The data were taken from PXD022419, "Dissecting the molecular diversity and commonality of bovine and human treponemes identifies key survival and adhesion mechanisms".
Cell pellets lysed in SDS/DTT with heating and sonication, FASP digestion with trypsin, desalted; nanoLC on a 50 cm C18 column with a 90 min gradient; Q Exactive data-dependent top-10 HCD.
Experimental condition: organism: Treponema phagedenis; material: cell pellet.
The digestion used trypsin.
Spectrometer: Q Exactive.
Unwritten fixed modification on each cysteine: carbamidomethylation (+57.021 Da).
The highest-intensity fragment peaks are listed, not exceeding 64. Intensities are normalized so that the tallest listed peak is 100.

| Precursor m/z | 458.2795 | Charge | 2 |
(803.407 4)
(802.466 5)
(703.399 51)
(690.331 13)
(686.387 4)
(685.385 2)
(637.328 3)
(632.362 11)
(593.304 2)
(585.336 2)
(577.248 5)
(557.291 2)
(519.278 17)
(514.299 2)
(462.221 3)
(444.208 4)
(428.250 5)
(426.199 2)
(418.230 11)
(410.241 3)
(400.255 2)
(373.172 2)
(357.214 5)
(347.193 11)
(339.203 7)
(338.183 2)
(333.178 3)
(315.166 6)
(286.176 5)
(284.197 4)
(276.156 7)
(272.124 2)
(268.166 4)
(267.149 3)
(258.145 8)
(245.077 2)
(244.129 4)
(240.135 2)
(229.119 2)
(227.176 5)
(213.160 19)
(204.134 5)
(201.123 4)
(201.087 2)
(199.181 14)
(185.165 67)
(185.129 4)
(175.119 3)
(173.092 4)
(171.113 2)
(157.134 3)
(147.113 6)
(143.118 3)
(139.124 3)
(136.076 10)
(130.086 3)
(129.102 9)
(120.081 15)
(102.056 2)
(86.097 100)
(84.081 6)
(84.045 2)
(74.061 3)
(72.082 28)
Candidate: LVALTAAEK
Estimated confidence: 99%
Mods: none
Chemical formula: C41H74N10O13
Calculated mass: 914.5437 Da
Intensity explained: 74%
Bond coverage: 8 of 8
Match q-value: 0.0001
Measured neutral mass: 914.544 Da
Order not shown by the fragments: none
Identified fragments: imm(V) 72.082 | imm(T) 74.061 | imm(E-H2O) 84.045 | imm(K-NH3) 84.081 | imm(L/I) 86.097 | imm(E) 102.056 | y1-H2O 129.102 | y1-NH3 130.086 | int. VA-CO 143.118 | y1 147.113 | int. AL-CO 157.134 | int. VA 171.113 | int. TA 173.092 | int. AL 185.129 | a2 185.165 | int. AE 201.087 | b2 213.160 | int. TAA 244.129 | y2-H2O 258.145 | int. ALT-H2O 268.166 | int. AAE 272.124 | y2 276.156 | b3 284.197 | int. ALT 286.176 | y3 347.193 | int. ALTA 357.214 | int. TAAE 373.172 | y4 418.230 | y5 519.278 | y6 632.362 | y7-H2O 685.385 | y7 703.399 | y8 802.466
Probably mixed in: ILIDEEGK, charge 2, m/z 458.75; its peaks: y2 204.134 | b2 227.176 | y3 333.178 | y4 462.221 | y5 577.248 | y6 690.331